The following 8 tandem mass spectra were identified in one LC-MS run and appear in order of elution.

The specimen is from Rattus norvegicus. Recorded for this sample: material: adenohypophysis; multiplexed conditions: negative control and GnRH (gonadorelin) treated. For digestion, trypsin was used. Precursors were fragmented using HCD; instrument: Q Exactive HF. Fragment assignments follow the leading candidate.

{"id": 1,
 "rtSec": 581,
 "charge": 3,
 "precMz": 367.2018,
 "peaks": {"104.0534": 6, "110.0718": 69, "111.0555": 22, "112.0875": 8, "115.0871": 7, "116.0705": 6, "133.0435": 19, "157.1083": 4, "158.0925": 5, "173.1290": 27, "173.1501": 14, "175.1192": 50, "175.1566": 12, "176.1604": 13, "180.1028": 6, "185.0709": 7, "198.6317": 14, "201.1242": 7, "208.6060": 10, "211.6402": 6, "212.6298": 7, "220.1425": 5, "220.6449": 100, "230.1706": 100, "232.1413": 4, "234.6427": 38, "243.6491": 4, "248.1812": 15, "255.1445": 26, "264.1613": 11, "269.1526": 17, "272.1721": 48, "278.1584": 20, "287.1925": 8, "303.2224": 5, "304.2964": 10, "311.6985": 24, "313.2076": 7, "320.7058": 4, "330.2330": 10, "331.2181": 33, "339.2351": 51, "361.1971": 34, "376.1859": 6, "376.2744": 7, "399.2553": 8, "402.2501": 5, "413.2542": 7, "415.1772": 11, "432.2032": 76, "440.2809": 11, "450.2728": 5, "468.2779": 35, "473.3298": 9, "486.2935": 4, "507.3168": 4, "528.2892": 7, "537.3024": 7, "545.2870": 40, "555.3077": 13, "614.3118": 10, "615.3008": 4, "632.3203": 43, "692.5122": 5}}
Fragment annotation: 175.1192 y(1) +R, 272.1721 y(2) +P, 432.2032 y(3) +C[Carbamidomethyl], 545.2870 y(4) +L, 632.3203 y(5) +S, 331.2181 b(1) +[TMT6plex]-T, 468.2779 b(2) +H, 234.6427 b(2)^2+, 555.3077 b(3) +S, 278.1584 b(3)^2+, 157.1083 y(1)-H2O, 158.0925 y(1)-NH3, 255.1445 y(2)-NH3, 415.1772 y(3)-NH3, 614.3118 y(5)-H2O, 376.1859 y(6)-H2O^2+, 537.3024 b(3)-H2O, 269.1526 b(3)-H2O^2+, 303.2224 a(1), 440.2809 a(2), 361.1971 precursor-H2O^3+, 173.1290 SL-CO internal, 201.1242 SL internal, 110.0718 imm(H), 112.0875 imm(R-NH3), 133.0435 imm(C(cam)), 230.1706 intact tag
Candidates, best first:
- [TMT6plex]-THSLC[Carbamidomethyl]PR [99%]

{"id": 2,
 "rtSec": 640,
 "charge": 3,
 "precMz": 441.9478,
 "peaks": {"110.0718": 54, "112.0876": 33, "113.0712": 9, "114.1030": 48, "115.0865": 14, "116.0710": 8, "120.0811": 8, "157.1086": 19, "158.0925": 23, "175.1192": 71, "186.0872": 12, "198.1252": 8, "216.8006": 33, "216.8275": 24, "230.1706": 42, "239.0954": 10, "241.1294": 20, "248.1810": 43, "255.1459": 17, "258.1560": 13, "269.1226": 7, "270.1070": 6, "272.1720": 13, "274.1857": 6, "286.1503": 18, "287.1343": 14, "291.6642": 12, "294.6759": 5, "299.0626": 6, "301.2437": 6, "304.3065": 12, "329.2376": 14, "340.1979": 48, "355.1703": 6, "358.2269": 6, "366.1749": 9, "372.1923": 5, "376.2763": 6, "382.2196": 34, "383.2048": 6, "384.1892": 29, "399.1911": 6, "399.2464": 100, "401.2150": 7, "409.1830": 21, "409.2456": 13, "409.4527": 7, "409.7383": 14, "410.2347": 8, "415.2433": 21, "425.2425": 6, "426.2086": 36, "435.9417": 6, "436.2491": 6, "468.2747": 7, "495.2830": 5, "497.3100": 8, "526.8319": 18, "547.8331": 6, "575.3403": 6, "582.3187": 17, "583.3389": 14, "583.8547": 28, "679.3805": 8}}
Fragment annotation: 175.1192 y(1) +R, 272.1720 y(2) +P, 497.3100 y(6)^2+, 468.2747 b(2) +[TMT6plex]-TH, 582.3187 b(3) +N, 291.6642 b(3)^2+, 526.8319 b(5)^2+ +LK[TMT6plex], 157.1086 y(1)-H2O, 158.0925 y(1)-NH3, 255.1459 y(2)-NH3, 435.9417 precursor-H2O^3+, 110.0718 imm(H), 112.0876 imm(R-NH3), 230.1706 intact tag
Candidates, best first:
- [TMT6plex]-THNLK[TMT6plex]PR [90%]

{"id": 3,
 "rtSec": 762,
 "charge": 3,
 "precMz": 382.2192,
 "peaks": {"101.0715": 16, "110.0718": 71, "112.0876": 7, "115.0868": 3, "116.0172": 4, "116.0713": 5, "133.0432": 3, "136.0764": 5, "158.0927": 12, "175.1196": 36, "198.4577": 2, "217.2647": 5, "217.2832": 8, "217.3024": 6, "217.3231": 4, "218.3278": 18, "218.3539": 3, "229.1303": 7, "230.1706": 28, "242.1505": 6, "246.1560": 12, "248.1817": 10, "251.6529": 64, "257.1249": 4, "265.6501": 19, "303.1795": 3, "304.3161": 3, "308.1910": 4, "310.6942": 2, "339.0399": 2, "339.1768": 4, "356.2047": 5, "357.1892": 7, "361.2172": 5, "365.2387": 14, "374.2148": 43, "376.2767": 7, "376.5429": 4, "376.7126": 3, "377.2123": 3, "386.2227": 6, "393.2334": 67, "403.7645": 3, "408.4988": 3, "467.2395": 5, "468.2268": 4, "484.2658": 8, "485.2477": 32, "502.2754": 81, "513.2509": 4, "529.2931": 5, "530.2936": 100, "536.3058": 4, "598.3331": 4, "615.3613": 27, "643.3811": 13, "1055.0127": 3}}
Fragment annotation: 175.1196 y(1) +R, 246.1560 y(2) +A, 374.2148 y(3) +Q, 502.2754 y(4) +Q, 615.3613 y(5) +L, 376.7126 y(6)^2+ +H, 393.2334 b(1) +[TMT6plex]-Y, 530.2936 b(2) +H, 265.6501 b(2)^2+, 643.3811 b(3) +L, 386.2227 b(4)^2+ +Q, 158.0927 y(1)-NH3, 229.1303 y(2)-NH3, 356.2047 y(3)-H2O, 357.1892 y(3)-NH3, 484.2658 y(4)-H2O, 485.2477 y(4)-NH3, 598.3331 y(5)-NH3, 377.2123 b(4)-H2O^2+, 365.2387 a(1), 376.5429 precursor-NH3^3+, 242.1505 LQ internal, 257.1249 QQ internal, 101.0715 imm(Q), 110.0718 imm(H), 112.0876 imm(R-NH3), 136.0764 imm(Y), 230.1706 intact tag
Candidates, best first:
- [TMT6plex]-YHLQQAR [99%]

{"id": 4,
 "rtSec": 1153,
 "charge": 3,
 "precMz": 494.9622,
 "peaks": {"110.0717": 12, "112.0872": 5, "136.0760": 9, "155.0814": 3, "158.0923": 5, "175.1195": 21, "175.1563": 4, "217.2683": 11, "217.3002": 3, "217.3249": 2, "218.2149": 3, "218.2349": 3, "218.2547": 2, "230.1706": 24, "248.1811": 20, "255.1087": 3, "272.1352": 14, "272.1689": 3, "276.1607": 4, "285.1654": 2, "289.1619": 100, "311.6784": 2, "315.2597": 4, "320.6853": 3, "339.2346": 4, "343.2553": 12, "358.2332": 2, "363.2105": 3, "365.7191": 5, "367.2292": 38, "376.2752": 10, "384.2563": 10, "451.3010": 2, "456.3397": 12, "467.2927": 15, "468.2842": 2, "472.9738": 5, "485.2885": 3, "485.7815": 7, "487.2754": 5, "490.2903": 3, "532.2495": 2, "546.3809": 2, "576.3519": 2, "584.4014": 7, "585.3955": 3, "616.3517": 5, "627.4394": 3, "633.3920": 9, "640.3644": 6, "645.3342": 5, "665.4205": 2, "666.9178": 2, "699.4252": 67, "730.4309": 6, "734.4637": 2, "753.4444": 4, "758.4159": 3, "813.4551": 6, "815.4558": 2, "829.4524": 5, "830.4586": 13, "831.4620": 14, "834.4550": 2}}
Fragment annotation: 376.2752 y(1) +K[TMT6plex], 576.3519 y(3) +AE, 730.4309 y(5) +PG, 365.7191 y(5)^2+, 468.2842 b(2) +[TMT6plex]-TH, 285.1654 b(3)^2+ +T, 640.3644 b(4) +A, 320.6853 b(4)^2+, 753.4444 b(5) +L, 616.3517 y(4)-NH3, 276.1607 b(3)-H2O^2+, 311.6784 b(4)-H2O^2+, 110.0717 imm(H), 230.1706 intact tag
Candidates, best first:
- [TMT6plex]-THTALPGAEK[TMT6plex] [90%]

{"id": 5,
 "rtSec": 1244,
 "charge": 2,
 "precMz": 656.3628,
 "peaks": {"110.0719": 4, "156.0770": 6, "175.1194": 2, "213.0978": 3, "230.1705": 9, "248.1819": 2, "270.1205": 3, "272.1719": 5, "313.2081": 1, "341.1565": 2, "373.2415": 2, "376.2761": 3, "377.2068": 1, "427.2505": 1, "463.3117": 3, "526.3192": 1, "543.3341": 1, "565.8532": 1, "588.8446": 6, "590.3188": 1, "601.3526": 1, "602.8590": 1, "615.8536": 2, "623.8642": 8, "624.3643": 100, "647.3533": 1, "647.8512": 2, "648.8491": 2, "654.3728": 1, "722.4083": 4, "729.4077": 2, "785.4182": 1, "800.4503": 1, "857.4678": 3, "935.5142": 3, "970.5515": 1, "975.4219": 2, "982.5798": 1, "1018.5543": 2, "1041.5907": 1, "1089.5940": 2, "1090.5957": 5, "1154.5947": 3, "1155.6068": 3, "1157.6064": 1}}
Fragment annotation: 376.2761 y(1) +K[TMT6plex], 463.3117 y(2) +S, 722.4083 y(4) +C[Carbamidomethyl]V, 935.5142 y(6) +NV, 377.2068 b(1) +[TMT6plex]-M[Oxidation], 590.3188 b(3) +NV, 427.2505 b(2)-CH4SO, 526.3192 b(3)-CH4SO, 785.4182 b(5)-CH4SO, 624.3643 precursor-CH4SO^2+, 647.3533 precursor-H2O^2+, 647.8512 precursor-NH3^2+, 230.1705 intact tag
Candidates, best first:
- [TMT6plex]-M[Oxidation]NVC[Carbamidomethyl]VSK[TMT6plex] [90%]

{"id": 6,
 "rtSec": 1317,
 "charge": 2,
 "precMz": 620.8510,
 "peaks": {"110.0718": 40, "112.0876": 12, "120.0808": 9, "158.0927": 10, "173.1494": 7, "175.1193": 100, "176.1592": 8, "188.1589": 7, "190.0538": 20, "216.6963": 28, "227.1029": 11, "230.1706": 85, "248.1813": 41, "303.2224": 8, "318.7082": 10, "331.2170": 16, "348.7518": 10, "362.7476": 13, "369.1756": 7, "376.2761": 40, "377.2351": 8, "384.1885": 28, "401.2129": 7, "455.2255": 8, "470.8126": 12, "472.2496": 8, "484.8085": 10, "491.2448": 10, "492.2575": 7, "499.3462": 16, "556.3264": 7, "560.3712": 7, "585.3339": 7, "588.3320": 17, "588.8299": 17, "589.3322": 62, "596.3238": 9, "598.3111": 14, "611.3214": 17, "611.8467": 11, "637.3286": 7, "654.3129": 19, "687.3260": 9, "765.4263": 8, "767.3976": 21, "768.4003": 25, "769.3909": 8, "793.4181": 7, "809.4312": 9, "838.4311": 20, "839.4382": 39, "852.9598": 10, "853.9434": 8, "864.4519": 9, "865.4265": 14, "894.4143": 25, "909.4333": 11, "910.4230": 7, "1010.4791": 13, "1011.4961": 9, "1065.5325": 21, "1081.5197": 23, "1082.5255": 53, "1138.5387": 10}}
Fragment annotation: 376.2761 y(1) +K[TMT6plex], 793.4181 y(6), 864.4519 y(7) +A, 377.2351 b(1) +[TMT6plex]-F, 865.4265 b(7), 611.8467 precursor-H2O^2+, 120.0808 imm(F)
Candidates, best first:
- [TMT6plex]-FASGSADK[TMT6plex] [90%]
Likely co-fragmented peptide: [TMT6plex]-TC[Carbamidomethyl]YIAPER, 2+, precursor 619.82. Ions: 175.1193 y(1), 401.2129 y(3), 472.2496 y(4), 491.2448 b(2), 585.3339 y(5), 838.4311 b(5)

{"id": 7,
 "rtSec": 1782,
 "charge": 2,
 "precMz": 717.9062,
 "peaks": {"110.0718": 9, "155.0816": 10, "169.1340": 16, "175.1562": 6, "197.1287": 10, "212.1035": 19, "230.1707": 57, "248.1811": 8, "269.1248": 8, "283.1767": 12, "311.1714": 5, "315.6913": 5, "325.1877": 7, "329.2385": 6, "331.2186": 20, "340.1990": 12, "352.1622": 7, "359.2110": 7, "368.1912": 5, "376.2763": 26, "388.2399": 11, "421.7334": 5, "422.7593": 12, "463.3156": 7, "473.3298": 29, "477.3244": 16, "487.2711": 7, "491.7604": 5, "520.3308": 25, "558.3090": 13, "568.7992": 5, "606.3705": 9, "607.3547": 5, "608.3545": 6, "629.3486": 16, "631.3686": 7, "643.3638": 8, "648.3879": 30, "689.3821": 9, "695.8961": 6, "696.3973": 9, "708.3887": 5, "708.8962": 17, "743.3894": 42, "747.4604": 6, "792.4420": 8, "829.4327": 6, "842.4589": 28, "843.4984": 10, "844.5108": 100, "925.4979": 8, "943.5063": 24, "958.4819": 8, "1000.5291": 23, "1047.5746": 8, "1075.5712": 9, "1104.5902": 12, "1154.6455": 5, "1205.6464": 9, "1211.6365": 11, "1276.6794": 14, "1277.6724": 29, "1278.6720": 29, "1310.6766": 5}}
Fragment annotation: 376.2763 y(1) +K[TMT6plex], 477.3244 y(2) +T, 606.3705 y(3) +E, 792.4420 y(4) +W, 1047.5746 y(7) +PSA, 1104.5902 y(8) +G, 331.2186 b(1) +[TMT6plex]-T, 388.2399 b(2) +G, 643.3638 b(5) +PSA, 829.4327 b(6) +W, 958.4819 b(7) +E, 708.8962 precursor-H2O^2+, 230.1707 intact tag
Candidates, best first:
- [TMT6plex]-TGPSAWETK[TMT6plex] [99%]

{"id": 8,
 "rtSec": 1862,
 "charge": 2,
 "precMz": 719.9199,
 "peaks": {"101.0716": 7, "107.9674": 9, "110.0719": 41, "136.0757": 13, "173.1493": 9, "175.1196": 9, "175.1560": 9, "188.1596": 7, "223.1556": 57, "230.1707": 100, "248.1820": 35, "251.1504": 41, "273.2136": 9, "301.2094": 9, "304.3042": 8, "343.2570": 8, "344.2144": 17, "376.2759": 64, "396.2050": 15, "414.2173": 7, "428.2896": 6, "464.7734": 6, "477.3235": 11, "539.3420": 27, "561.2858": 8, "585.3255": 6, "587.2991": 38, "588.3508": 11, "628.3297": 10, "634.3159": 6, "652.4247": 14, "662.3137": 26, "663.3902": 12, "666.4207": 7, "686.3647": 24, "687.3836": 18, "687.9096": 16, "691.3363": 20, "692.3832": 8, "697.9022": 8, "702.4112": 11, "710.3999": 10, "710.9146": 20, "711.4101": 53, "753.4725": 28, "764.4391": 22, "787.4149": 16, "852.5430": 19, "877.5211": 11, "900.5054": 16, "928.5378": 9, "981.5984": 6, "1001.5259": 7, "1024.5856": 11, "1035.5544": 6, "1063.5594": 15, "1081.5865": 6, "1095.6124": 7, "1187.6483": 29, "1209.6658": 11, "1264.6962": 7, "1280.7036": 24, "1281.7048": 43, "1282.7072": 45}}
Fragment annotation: 376.2759 y(1) +K[TMT6plex], 539.3420 y(2) +Y, 652.4247 y(3) +L, 753.4725 y(4) +T, 852.5430 y(5) +V, 981.5984 y(6) +E, 1095.6124 y(7) +N, 344.2144 b(1) +[TMT6plex]-N, 587.2991 b(3) +NE, 686.3647 b(4) +V, 787.4149 b(5) +T, 900.5054 b(6) +L, 1063.5594 b(7) +Y, 710.9146 precursor-H2O^2+, 711.4101 precursor-NH3^2+, 136.0757 imm(Y), 230.1707 intact tag
Candidates, best first:
- [TMT6plex]-NNEVTLYK[TMT6plex] [99%]